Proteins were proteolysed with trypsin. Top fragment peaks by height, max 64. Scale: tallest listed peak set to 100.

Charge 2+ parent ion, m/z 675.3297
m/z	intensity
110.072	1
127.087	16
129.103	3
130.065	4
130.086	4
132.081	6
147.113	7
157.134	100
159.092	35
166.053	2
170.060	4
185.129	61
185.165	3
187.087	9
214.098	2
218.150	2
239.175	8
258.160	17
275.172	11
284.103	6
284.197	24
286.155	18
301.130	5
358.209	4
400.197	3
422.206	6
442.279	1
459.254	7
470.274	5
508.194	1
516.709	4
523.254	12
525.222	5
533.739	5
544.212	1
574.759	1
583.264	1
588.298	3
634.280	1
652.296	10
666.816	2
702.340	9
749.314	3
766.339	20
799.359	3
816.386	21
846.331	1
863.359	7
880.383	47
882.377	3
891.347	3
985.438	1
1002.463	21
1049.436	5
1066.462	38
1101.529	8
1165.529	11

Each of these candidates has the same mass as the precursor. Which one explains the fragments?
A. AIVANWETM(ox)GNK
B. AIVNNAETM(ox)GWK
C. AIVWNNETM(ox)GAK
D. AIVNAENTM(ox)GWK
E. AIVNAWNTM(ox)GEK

Candidate C. The matched b and y ions number 7 for A, 7 for B, 15 for C, 7 for D and 7 for E.

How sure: 0.99
Explained peaks: y1-H2O = 129.103 | y1-NH3 = 130.086 | y1 = 147.113 | a2 = 157.134 | immonium W = 159.092 | b2 = 185.129 | y2 = 218.150 | int. VW-CO = 258.160 | y3 = 275.172 | b3 = 284.197 | int. VW = 286.155 | int. WN = 301.130 | y4-CH4SO = 358.209 | int. VWN = 400.197 | y4 = 422.206 | a4 = 442.279 | y5-CH4SO = 459.254 | b4 = 470.274 | y5 = 523.254 | y9-NH3^2+ = 525.222 | y9^2+ = 533.739 | int. WNNE = 544.212 | y10-NH3^2+ = 574.759 | y10^2+ = 583.264 | y6-CH4SO = 588.298 | y6-H2O = 634.280 | y6 = 652.296 | p-NH3^2+ = 666.816 | y7-CH4SO = 702.340 | y7-NH3 = 749.314 | y7 = 766.339 | y8-CH4SO = 816.386 | y8-NH3 = 863.359 | y8 = 880.383 | y9-CH4SO = 1002.463 | y9-NH3 = 1049.436 | y9 = 1066.462 | y10-CH4SO = 1101.529 | y10 = 1165.529